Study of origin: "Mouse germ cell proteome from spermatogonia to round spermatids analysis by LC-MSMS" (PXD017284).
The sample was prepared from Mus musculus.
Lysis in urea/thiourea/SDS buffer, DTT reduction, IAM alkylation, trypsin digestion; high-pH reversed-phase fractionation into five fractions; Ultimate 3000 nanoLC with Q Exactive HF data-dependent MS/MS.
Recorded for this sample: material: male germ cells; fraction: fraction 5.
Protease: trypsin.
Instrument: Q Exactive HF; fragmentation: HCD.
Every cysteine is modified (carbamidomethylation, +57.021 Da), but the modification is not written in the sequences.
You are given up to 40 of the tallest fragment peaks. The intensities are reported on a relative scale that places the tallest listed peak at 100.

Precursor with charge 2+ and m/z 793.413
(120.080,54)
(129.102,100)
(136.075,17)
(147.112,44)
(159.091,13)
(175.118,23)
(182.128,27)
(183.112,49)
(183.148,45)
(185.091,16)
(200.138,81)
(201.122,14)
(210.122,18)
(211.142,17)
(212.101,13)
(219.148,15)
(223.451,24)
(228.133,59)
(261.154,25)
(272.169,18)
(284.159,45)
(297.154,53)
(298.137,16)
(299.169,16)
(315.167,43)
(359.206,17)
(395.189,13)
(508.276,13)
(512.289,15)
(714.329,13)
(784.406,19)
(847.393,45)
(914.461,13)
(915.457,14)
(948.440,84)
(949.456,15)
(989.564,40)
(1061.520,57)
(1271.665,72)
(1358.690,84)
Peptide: QVSPLLTSQSWSPR
Match confidence: 99%
Modifications: none
Molecular formula: C70H112N20O22
Calculated monoisotopic mass: 1584.8260 Da
Precursor neutral mass: 1584.811 Da
Matched peaks: 1358.690 is y12, 948.440 is y8, 200.138 is a2, 1271.665 is y11, 228.133 is b2, 1061.520 is y9, 297.154 is b3-H2O, 183.148 is int PL-CO, 284.159 is int VSP, 847.393 is y7, 315.167 is b3, 175.118 is y1, 784.406 is precursor-H2O++, 272.169 is y2, 210.122 is b2-H2O, 211.142 is int PL, 359.206 is y3, 185.091 is int SP, 298.137 is b3-NH3, 508.276 is b5-NH3, 159.091 is imm(W), 395.189 is b4-NH3